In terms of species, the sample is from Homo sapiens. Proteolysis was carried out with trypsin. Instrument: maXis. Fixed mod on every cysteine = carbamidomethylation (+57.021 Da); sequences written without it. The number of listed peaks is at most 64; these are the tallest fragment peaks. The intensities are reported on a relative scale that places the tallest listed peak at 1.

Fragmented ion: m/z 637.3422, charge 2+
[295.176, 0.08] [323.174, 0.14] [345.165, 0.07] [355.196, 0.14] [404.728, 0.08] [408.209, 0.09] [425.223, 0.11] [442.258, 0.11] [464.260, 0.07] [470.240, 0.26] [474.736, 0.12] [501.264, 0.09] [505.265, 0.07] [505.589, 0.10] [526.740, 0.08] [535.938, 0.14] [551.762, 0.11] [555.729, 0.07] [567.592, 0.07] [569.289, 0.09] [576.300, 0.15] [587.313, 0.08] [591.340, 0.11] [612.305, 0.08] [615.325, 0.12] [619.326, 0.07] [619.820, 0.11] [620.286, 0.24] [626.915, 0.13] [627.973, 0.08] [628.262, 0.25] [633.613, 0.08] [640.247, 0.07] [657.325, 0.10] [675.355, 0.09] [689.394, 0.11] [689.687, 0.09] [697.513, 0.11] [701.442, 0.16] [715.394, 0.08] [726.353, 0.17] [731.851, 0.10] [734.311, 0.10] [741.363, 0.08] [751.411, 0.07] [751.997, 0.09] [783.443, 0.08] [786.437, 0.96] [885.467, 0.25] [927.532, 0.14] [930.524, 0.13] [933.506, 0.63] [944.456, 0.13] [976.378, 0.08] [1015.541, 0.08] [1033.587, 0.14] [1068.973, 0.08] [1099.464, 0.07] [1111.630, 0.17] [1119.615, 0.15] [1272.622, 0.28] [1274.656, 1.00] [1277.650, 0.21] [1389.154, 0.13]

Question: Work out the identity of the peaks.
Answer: 408.209: y(4), 505.265: y(5) +P, 576.300: y(6) +A, 786.437: y(8) +PL, 933.506: y(9) +F, 1119.615: y(11) +SV, 1015.541: y(10)-NH3, 323.174: b(4)-H2O, 470.240: b(5)-H2O, 751.411: b(8)-H2O

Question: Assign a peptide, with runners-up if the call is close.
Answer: GPSVFPLAPSSKS, 99%

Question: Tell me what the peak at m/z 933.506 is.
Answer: The peak at m/z 933.506 belongs to y(9), i.e. the last 9 residues (FPLAPSSKS), charge 1+.

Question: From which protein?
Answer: Immunoglobulin gamma-1 heavy chain (P0DOX5), residues 124 to 136; it is shared, with other genes numbering 1.